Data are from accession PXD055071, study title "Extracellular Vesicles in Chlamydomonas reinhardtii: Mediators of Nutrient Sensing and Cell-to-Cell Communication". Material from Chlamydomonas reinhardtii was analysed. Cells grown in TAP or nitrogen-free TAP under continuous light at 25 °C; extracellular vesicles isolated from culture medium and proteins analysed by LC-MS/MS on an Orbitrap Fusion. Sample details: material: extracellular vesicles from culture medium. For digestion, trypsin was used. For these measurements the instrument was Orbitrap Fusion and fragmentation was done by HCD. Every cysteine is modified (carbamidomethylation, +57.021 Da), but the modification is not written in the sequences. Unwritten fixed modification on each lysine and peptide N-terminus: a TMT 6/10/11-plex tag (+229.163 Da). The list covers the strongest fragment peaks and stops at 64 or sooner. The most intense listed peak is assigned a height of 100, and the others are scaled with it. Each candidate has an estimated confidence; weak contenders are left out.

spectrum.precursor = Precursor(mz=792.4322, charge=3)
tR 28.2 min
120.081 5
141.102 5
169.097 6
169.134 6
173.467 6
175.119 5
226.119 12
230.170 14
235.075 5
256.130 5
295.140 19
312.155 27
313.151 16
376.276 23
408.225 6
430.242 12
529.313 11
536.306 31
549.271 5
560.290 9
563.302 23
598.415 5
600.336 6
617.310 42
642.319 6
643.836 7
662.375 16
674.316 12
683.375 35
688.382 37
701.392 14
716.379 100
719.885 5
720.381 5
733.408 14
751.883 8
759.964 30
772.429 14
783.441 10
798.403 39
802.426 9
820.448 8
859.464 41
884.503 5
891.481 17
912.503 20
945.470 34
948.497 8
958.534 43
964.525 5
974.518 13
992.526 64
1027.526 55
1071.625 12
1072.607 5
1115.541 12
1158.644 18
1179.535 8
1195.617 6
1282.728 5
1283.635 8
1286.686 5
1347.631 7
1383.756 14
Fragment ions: {"b8": 992.526, "y10": 958.534, "y9": 859.464, "y7-H2O": 683.375, "y11²⁺": 536.306, "b3": 563.302, "int(PQS-H2O)": 295.140, "y12": 1158.644, "b7": 891.481, "b4": 662.375, "int(PQS)": 313.151, "y8": 772.429, "intact tag": 230.170, "y14": 1383.756, "b5": 733.408, "y7": 701.392, "b8-H2O": 974.518, "y4": 430.242, "int(PQ)": 226.119, "y11": 1071.625, "y5": 529.313, "b6-H2O": 802.426, "b6": 820.448, "y6": 600.336, "y20²⁺": 964.525, "Imm-F": 120.081, "y13": 1286.686, "int(GPT)": 256.130, "y1": 175.119}
Top hit: AFDVASATPQSIVSATAVGPTR
Confidence: 99%
Modified residues: only the fixed ones; Formula: C101[13C]4H172N27[15N]O34; Calculated mass: 2374.2695 Da; Precursor error: +2.2 ppm; Matched intensity: 47%; Bonds covered: 18 of 21; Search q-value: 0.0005; Measured neutral mass: 2374.275 Da; Order not fixed by the main ion series: A1-F2, G19-T21
Further peaks fit a co-eluting peptide: DSQGVPVDPASM[Oxidation]FDFCK, charge 3, m/z 792.06; its peaks: y1 376.276, b3 560.290, b4 617.310, b5 716.379, y4 798.403, b7 912.503, y5 945.470, b8 1027.526, y7 1179.535, b10 1195.617, y9 1347.631